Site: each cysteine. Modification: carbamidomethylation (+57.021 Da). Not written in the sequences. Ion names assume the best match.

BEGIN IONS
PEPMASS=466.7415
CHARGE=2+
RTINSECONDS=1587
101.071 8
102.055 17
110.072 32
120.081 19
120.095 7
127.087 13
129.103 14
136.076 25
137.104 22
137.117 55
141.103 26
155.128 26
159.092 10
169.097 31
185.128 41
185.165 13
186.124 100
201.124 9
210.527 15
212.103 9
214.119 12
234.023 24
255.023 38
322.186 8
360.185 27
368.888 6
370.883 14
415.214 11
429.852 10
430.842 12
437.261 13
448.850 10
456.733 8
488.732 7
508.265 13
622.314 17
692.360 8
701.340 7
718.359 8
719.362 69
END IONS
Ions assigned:
185.128,y1 +R(+10.01)
322.186,y2 +H
508.265,y3 +W
622.314,y4 +N
719.362,y5 +P
360.185,y5++
214.119,b2 +NV
186.124,a2
212.103,int PN
110.072,immonium H
159.092,immonium W
Match: NVPNWHR(+10.01) (confidence 0.99)
Molecular formula: C35[13C]6H59N11[15N]4O10 | Theoretical neutral mass: 931.4652 Da | Mass error: +3.5 ppm | Explained intensity: 42% | Bond coverage: 5 of 6 | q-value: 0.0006 | Residues whose order the peaks leave open: N1-V2

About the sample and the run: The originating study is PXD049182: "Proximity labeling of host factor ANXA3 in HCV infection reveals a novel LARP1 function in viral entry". Conditions of this sample: organism: Homo sapiens; hepatitis C virus; strain: Huh7.5; material: cell lysate streptavidin pull-down; extract: biotinylated proteins, streptavidin enrichment, in-gel trypsin digest. Proteolytic enzyme: trypsin. Peptides were fragmented with HCD and the spectra were recorded on Q Exactive.